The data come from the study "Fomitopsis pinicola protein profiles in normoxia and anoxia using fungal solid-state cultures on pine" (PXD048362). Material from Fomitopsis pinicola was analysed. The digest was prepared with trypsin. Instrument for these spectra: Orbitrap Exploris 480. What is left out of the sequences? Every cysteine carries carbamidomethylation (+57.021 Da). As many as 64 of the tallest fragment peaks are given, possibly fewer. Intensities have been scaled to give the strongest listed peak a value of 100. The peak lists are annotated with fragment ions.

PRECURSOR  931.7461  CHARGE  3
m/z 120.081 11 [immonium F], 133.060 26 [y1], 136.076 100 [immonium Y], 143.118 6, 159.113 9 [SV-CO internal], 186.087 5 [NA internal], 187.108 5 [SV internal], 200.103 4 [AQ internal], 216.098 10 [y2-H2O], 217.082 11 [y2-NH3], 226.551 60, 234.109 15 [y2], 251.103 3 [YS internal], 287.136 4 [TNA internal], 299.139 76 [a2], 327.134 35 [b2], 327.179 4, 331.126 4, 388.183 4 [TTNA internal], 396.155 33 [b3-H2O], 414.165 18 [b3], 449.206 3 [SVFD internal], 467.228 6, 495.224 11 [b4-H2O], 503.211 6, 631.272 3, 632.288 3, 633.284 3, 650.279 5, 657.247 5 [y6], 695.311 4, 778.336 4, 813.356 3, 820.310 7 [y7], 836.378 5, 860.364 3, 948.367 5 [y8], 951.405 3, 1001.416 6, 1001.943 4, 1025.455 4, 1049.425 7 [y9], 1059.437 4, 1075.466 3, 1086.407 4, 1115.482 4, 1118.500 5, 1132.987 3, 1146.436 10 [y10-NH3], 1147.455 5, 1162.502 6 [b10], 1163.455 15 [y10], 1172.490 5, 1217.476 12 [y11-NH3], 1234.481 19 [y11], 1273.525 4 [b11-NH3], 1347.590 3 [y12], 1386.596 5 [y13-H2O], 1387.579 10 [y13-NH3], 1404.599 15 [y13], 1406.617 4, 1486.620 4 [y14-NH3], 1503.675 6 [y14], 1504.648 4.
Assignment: YYSVFDTTNAQVGIANTQYTNADTN with a sodium ion in place of a proton (+21.982 Da); the site is not settled
Estimated confidence: 0.90
Competing matches: -
Neutral mass: 2792.216 Da